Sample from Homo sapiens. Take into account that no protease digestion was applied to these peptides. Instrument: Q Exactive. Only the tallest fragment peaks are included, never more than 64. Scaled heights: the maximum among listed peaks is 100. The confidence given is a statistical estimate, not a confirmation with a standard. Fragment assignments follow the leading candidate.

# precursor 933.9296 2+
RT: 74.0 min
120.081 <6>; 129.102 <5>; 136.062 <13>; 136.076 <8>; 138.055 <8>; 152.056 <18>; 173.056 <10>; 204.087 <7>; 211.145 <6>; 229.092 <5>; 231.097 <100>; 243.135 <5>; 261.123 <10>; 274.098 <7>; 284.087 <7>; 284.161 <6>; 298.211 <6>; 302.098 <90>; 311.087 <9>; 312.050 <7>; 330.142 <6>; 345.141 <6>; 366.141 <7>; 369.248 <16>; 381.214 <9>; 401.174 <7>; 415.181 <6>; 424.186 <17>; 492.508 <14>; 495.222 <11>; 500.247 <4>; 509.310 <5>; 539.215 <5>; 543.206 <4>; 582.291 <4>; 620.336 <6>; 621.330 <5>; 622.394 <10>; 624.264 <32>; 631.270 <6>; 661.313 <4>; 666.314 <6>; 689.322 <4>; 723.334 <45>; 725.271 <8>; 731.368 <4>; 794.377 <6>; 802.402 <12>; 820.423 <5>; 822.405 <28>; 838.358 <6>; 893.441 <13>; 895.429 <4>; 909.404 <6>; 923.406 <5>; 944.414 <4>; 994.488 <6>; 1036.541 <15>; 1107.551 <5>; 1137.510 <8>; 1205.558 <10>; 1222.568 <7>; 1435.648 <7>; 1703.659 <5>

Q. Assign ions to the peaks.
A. y2 231.097 | b3 302.098 | int. PYYAEV 723.334 | int. PYYAE 624.264 | int. PYY 424.186 | int. PYYA 495.222 | b2 173.056 | b10 1137.510 | immonium Y 136.076 | b3-H2O 284.087 | y13-NH3 1435.648 | y3 345.141 | b7 838.358 | b8 909.404 | y6 631.270 | int. TNN 330.142 | b4 415.181 | y5-NH3 543.206

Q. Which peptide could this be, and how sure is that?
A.
  DGEIPYYAEVVATNNPD 99%